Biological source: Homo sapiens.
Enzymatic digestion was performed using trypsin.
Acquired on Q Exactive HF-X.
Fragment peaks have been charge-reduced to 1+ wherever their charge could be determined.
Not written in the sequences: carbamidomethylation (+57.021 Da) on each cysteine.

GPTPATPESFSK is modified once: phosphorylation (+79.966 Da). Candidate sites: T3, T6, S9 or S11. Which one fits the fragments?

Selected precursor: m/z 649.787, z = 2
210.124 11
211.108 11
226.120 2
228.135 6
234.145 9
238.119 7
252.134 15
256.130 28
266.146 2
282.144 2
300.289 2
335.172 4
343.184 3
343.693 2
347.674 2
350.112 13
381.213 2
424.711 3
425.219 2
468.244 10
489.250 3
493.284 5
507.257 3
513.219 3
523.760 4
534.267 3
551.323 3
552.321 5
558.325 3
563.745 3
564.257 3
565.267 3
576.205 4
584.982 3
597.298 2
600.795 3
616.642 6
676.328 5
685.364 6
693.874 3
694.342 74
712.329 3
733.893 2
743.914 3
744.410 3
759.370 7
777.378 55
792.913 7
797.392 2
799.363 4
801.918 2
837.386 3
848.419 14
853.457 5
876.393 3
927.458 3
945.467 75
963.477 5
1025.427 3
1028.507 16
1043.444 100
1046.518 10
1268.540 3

T6, not T3, is consistent with b3 at 256.130 and y9 at 1043.444. Supporting ion data: y6^2 at 347.674, y4 at 468.244 and y6 at 694.342. Fit: T6, not S9. What is seen for y2 at 234.145, y4 at 468.244 and y6 at 694.342 fits T6 and does not fit S11. The answer is T6, corresponding to GPTPAT[Phospho]PESFSK.

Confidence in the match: 99%
Identified fragments: 228.135 a3, 234.145 y2, 238.119 b3-18, 256.130 b3, 335.172 b4-18, 347.674 y6^2, 350.112 PAT[Phospho] internal, 381.213 y3, 424.711 y8-98^2, 468.244 y4, 507.257 b6-98, 513.219 y9-18^2, 523.760 y10-98^2, 563.745 y10-18^2, 576.205 PAT[Phospho]PE internal, 600.795 precursor-98^2, 676.328 y6-18, 694.342 y6, 777.378 y7-98, 848.419 y8-98, 945.467 y9-98, 1025.427 y9-18, 1043.444 y9, 1046.518 y10-98